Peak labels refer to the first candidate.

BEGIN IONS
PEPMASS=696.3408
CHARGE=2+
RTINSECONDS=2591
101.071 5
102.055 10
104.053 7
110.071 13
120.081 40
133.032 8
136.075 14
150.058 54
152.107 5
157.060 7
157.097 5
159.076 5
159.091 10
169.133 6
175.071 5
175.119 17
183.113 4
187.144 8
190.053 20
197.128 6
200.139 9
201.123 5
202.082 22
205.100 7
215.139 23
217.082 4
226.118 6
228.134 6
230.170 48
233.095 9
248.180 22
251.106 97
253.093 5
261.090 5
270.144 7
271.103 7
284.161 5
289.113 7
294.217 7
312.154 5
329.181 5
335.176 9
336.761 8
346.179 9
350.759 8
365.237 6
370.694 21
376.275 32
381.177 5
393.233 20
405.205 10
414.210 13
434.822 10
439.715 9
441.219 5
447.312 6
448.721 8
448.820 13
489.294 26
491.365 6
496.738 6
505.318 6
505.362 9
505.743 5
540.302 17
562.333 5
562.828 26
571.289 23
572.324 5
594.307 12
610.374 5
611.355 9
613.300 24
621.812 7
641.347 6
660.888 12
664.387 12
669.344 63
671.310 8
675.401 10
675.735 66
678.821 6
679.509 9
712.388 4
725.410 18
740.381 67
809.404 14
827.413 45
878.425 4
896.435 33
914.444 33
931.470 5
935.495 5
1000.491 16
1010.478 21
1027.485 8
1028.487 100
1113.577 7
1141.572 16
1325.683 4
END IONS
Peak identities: y(1) +M (150.058), y(2) +T (251.106), b(1) +[+229.1629]-Y (393.233), b(2) +F (540.302), b(3) +E (669.344), b(4) +A (740.381), b(5) +S (827.413), b(6) +S (914.444), b(7) +N (1028.487), b(8) +L (1141.572), y(2)-18 (233.095), y(3)-18 (346.179), b(5)-18 (809.404), b(6)-18 (896.435), b(7)-18 (1010.478), a(1) (365.237), a(3) (641.347), a(4) (712.388), a(7) (1000.491), a(8) (1113.577), internal SS-18 (157.060), internal AS (159.076), internal SS (175.071), internal LT-28 (187.144), internal LT-18 (197.128), internal NL-28 (200.139), internal SN (202.082), internal LT (215.139), internal NL (228.134), internal SSN-18 (271.103), internal SSN (289.113), internal NLT (329.181), imm(E) (102.055), imm(M) (104.053), imm(F) (120.081), imm(Y) (136.075), intact tag (230.170)
Proposed sequence: [+229.1629]-YFEASSNLTM (prob. 99%)
Chemical formula: C59[13C]4H95N12[15N]O20S; Calculated mass: 1390.6642 Da; Species: Oceanidesulfovibrio marinus; Residues the ladder does not order: none

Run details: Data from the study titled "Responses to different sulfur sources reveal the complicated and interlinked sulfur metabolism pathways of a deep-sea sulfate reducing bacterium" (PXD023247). Sample origin: Oceanidesulfovibrio marinus. The digestion used trypsin. The mass spectrometer used was Q Exactive Plus, with HCD as the fragmentation method.